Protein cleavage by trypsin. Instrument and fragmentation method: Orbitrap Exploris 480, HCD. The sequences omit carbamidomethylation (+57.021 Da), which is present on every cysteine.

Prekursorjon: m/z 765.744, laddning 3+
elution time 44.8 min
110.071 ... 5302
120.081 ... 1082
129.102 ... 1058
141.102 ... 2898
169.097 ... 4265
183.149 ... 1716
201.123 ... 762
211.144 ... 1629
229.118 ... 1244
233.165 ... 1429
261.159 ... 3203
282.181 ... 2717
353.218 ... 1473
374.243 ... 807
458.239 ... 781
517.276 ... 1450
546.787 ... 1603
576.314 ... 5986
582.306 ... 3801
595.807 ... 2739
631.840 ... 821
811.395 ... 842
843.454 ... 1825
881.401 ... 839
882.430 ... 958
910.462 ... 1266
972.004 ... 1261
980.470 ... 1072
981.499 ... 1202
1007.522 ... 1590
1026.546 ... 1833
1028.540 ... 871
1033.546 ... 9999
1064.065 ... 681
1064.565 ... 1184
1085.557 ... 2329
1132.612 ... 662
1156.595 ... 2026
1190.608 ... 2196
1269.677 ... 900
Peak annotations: 110.071 immonium H, 120.081 immonium F, 129.102 y1-H2O, 141.102 a2, 169.097 b2, 183.149 internal-PL-CO, 201.123 internal-TV, 211.144 internal-PL, 229.118 internal-VE, 261.159 y2, 282.181 b3, 353.218 b4, 458.239 internal-PGGFV, 517.276 y10 2+, 576.314 y5, 582.306 b12 2+, 631.840 b13 2+, 972.004 y19 2+, 1007.522 y20 2+, 1026.546 b11, 1033.546 y10, 1064.065 y21 2+, 1064.565 y21 2+ isotope, 1132.612 y11, 1269.677 y12
Proposed sequence: APLAGTVTSVEHVPGGFVPAFNK [90%]
Modified residues: none | Formula: C106H163N27O30 | Monoisotopic mass: 2294.2059 Da | Explained intensity: 73% | Cleavages seen: 8 of 22 | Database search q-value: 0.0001 | Precursor neutral mass: 2294.210 Da | Residues whose order the peaks leave open: A1-P2, G5-E11, P14-V18, P19-F21, N22-K23